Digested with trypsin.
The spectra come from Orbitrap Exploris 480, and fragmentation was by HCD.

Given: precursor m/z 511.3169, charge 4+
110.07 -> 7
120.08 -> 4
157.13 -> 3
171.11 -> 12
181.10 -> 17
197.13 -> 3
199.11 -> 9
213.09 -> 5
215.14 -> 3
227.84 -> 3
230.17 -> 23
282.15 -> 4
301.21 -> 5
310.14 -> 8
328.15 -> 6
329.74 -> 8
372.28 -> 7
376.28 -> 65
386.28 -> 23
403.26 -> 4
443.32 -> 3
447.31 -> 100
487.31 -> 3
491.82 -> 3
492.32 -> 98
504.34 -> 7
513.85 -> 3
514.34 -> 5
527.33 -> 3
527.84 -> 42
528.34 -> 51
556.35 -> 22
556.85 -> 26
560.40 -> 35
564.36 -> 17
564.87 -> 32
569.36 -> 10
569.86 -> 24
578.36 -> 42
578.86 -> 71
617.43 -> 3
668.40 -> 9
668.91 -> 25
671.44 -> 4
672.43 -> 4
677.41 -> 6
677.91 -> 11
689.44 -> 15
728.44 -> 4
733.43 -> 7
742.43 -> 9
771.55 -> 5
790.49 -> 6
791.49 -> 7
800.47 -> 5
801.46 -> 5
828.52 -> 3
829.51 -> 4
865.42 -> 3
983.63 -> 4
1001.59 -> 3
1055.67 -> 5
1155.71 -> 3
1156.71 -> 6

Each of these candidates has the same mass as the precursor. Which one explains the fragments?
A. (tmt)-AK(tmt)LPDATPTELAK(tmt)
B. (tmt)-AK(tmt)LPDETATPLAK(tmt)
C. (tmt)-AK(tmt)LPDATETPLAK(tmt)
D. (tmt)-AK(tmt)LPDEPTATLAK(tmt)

Answer A: (tmt)-AK(tmt)LPDATPTELAK(tmt). Totals of matched b and y ions: 15 for A, 9 for B, 12 for C and 9 for D.

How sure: 0.99
Matched peaks:
376.28 → y1 +K(tmt)
447.31 → y2 +A
560.40 → y3 +L
689.44 → y4 +E
790.49 → y5 +T
301.21 → b1 +(tmt)-A
329.74 → b2^2 +K(tmt)
771.55 → b3 +L
386.28 → b3^2
983.63 → b5 +PD
492.32 → b5^2
527.84 → b6^2 +A
1155.71 → b7 +T
578.36 → b7^2
677.41 → b9^2 +PT
671.44 → y4-18
569.36 → b7-18^2
569.86 → b7-17^2
668.40 → b9-18^2
668.91 → b9-17^2
733.43 → b10-17^2
171.11 → internal TP-28
181.10 → internal TP-18
199.11 → internal TP
213.09 → internal PD
310.14 → internal PTE-18
328.15 → internal PTE
230.17 → tag ion
528.34 → b6^2+i